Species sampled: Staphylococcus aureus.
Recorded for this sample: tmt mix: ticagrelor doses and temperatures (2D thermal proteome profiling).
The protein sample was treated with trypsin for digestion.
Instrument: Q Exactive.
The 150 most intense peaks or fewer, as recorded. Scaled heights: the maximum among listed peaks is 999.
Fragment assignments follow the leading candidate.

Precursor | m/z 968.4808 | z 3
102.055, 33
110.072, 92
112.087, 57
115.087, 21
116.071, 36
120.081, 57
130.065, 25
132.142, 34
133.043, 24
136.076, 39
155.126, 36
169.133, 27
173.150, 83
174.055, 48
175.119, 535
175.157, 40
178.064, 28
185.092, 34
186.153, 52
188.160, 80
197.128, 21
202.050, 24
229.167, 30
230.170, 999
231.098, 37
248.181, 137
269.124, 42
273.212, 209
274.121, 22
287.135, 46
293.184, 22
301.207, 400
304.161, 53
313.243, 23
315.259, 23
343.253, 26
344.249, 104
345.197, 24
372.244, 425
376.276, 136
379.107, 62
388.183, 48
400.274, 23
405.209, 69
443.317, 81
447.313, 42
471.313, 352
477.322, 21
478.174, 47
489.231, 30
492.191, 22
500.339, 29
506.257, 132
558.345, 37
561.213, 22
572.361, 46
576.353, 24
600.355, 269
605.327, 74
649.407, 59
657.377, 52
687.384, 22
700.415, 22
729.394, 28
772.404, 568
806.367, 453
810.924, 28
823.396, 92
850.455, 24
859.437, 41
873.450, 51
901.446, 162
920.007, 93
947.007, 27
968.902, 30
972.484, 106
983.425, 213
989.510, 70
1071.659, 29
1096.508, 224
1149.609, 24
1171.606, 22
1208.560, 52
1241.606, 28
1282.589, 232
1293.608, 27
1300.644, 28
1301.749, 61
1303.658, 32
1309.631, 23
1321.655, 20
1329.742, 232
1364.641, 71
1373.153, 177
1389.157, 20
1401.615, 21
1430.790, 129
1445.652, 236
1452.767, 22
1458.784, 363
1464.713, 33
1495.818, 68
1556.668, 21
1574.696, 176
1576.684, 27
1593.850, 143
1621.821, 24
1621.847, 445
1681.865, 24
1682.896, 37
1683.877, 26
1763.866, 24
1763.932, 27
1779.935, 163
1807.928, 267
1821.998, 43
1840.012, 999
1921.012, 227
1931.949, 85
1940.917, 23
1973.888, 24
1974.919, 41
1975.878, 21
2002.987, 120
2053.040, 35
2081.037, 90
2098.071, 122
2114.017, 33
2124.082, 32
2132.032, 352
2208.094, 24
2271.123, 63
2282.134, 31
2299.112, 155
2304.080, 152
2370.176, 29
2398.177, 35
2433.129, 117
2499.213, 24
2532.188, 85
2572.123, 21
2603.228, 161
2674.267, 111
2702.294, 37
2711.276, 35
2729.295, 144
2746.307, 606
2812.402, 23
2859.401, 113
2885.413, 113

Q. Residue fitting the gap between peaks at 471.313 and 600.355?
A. The gap comes to 129.042. The residue that fits is glutamate (E), residue mass 129.043.

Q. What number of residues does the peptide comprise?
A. Residues: 20.

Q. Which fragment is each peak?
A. 102.055 imm(E), 112.087 imm(R-NH3), 133.043 imm(C(cam)), 136.076 imm(Y), 175.119 y1, 230.170 cleaved tag, 231.098 TE internal, 273.212 a1, 274.121 LC(+57.02) internal, 287.135 y2-NH3, 301.207 b1, 304.161 y2, 344.249 a2, 372.244 b2, 379.107 C(+57.02)W(+31.99) internal, 388.183 y3-NH3, 405.209 y3, 443.317 a3, 471.313 b3, 478.174 C(+57.02)W(+31.99)V internal, 489.231 y4-NH3, 492.191 LC(+57.02)W(+31.99) internal, 506.257 y4, 558.345 EAK(+229.16) internal, 572.361 a4, 600.355 b4, 605.327 y5, 657.377 b5, 687.384 EAK(+229.16)E internal, 772.404 b6, 806.367 y6-NH3, 823.396 y6, 873.450 a7, 901.446 b7, 972.484 b8, 983.425 y7, 1096.508 y8, 1208.560 y17-NH3(2+), 1241.606 b17-NH3(2+), 1282.589 y9, 1293.608 y19-NH3(2+), 1300.644 b18(2+), 1301.749 a9, 1329.742 b9, 1430.790 a10, 1445.652 y10, 1458.784 b10, 1574.696 y11, 1593.850 a11, 1621.847 b11, 1779.935 a12, 1807.928 b12, 1921.012 b13, 1931.949 y12, 2002.987 y13, 2053.040 a14, 2081.037 b14, 2114.017 y14-H2O, 2132.032 y14, 2271.123 a15, 2299.112 b15, 2304.080 y16, 2370.176 a16, 2398.177 b16, 2433.129 y17, 2499.213 b17, 2532.188 y18, 2603.228 y19, 2729.295 b19

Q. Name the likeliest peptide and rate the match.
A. (+229.16)-AAVEGDEAK(+229.16)EYWLC(+57.02)W(+31.99)VTTER [0.90]

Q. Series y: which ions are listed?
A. y1, y2, y3, y4, y5, y6, y7, y8, y9, y10, y11, y12, y13, y14, y16, y17, y18 and y19.

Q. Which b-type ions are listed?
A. b1, b2, b3, b4, b5, b6, b7, b8, b9, b10, b11, b12, b13, b14, b15, b16, b17, b18 and b19.

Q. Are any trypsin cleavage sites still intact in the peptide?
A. 1 altogether: after K9.